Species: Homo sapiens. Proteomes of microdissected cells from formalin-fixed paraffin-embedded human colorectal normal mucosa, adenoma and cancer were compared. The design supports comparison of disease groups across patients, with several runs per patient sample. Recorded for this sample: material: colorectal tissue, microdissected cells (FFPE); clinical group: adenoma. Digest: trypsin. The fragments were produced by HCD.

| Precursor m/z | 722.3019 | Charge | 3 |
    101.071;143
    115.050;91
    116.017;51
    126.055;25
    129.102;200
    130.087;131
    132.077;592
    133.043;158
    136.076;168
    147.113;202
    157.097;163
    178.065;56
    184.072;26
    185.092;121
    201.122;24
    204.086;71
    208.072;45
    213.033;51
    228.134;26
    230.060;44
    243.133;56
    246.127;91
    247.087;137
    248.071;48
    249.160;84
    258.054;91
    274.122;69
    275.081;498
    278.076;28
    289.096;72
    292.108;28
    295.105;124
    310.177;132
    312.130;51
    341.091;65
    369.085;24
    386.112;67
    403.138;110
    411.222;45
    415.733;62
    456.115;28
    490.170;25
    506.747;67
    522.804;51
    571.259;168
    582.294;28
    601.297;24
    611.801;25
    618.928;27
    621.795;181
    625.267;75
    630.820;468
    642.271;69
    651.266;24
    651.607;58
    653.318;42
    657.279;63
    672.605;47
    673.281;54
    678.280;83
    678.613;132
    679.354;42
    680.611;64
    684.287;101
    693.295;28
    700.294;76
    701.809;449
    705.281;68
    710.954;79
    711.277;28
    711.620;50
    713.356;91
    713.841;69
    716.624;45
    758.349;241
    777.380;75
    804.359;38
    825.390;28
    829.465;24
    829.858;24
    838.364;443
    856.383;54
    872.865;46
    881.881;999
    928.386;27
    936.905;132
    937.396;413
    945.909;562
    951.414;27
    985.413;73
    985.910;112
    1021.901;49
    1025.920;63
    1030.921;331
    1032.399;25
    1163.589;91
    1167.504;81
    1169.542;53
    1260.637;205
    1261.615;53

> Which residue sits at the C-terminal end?
K = lysine.

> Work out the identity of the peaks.
101.07 Q immonium, 129.10 y1-H2O, 130.09 y1-NH3, 133.04 C(cam) immonium, 136.08 Y immonium, 147.11 y1, 157.10 internal GV, 230.06 internal SC[Carbamidomethyl]-H2O, 246.13 internal C[Carbamidomethyl]L-CO, 247.09 a2, 248.07 internal SC[Carbamidomethyl], 258.05 b2-NH3, 274.12 internal C[Carbamidomethyl]L, 275.08 b2, 289.10 internal C[Carbamidomethyl]Q, 310.18 y2, 386.11 b3-NH3, 403.14 b3, 411.22 y3, 490.17 b4, 506.75 y8(2+), 571.26 y4, 621.80 y10(2+), 684.29 y16(3+), 693.30 y11-NH3(2+), 700.29 y5, 701.81 y11(2+), 716.62 prec-NH3(3+), 758.35 y12(2+), 829.86 y13-NH3(2+), 838.36 y13(2+), 856.38 y7, 872.87 y14-H2O(2+), 881.88 y14(2+), 936.91 y15-H2O(2+), 937.40 y15-NH3(2+), 945.91 y15(2+), 1025.92 y16(2+)

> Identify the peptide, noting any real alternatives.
{"NC[Carbamidomethyl]QSC[Carbamidomethyl]LC[Carbamidomethyl]TERGVEC[Carbamidomethyl]TYK": 0.99}